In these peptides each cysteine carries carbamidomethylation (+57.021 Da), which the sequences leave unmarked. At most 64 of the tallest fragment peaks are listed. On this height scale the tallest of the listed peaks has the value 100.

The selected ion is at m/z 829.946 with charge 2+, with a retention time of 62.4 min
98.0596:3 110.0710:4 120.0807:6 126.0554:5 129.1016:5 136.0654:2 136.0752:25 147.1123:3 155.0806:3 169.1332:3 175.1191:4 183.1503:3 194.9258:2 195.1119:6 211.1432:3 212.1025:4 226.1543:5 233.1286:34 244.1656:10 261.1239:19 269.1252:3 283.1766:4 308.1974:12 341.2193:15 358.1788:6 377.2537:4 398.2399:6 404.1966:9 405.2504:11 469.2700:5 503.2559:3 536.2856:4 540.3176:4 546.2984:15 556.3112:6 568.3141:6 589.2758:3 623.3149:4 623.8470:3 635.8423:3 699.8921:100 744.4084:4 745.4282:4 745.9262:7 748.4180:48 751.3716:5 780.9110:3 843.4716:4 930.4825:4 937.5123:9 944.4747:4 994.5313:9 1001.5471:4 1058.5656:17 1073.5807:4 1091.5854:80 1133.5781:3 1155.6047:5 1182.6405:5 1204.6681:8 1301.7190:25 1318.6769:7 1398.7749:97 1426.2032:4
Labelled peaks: 699.8921: y15++; 1398.7749: y15; 1091.5854: y12; 748.4180: y16++; 233.1286: a2; 136.0752: imm. Y; 1301.7190: y14; 261.1239: b2; 546.2984: y12++; 341.2193: y3; 308.1974: internal PPL; 405.2504: internal PPPL; 244.1656: y2; 994.5313: y11; 937.5123: y10; 1204.6681: y13; 1318.6769: b14; 398.2399: y4; 568.3141: b5; 195.1119: internal PP; 556.3112: y6; 358.1788: b3; 129.1016: y1-H2O; 226.1543: y2-H2O; 1073.5807: y12-H2O; 540.3176: a5; 212.1025: internal GPG; 536.2856: internal PGPGQV; 155.0806: internal PG; 147.1123: y1; 211.1432: internal PL; 183.1503: internal PL-CO
Peptide: YPPPLPGPGQVSAGPPK
Est. probability: 0.99
Alternative assignments: none close
Modified residues: none
Formula: C78H119N19O21
Theoretical neutral mass: 1657.8828 Da
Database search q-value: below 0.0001
Organism: Toxoplasma gondii
Observed mass: 1657.877 Da
Order not shown by the fragments: P8-V11, S12-A13

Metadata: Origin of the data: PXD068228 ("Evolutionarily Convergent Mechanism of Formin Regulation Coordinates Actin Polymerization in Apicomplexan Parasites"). The sample derives from Toxoplasma gondii ME49. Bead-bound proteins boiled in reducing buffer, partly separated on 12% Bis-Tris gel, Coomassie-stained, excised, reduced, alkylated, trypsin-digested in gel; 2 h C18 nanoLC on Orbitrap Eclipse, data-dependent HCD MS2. Experimental condition: strain: ME49; extract: in-gel tryptic digest. enzyme=trypsin. Acquisition was done on Orbitrap Eclipse.